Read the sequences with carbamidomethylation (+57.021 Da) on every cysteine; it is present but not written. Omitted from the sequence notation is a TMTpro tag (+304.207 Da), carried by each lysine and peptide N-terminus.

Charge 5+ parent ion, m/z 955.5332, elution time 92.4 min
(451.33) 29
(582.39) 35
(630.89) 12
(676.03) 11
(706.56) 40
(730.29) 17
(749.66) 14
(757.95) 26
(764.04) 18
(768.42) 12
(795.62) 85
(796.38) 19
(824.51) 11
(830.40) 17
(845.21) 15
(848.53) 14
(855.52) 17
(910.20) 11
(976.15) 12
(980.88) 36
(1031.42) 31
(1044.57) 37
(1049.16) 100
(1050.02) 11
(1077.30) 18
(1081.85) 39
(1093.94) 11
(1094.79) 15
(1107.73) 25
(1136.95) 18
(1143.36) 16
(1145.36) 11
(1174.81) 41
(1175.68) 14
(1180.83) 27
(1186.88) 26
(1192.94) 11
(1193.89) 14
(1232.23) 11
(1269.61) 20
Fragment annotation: y1 +K = 451.33, y2 +M = 582.39, y4 +DA = 768.42, y5 +S = 855.52, y15^2 = 1107.73, y16^2 +A = 1143.36, y17^2 +S = 1186.88, b7^2 = 676.03, b11^2 = 910.20, b15^2 = 1094.79, b16^2 +T = 1145.36, b25^3 = 1174.81, b28^3 +GNI = 1269.61, b17-H2O^2 = 1192.94
Rank 1: QSKPVTTPEEIAQVATISAN[+0.9840]GDKEIGNIISDAMK
Conf.: weak, 60%
Alternatives: QSKPVTTPEEIAQVATISANGDKEIGN[+0.9840]IISDAMK [very weak, 20%]
The peaks do not settle the modification site.

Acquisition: The sample originates from Homo sapiens. Experimental condition: material: retina (macular punch inferior to fovea); mixed in multiplex: post-mortem interval 12 h and 18 h, 7 donors; fraction: high pH fraction 29% acetonitrile. Enzyme: trypsin. The instrument in this experiment was Orbitrap Eclipse; ions were fragmented by CID. The fragment scans are low resolution (about ±0.5 m/z).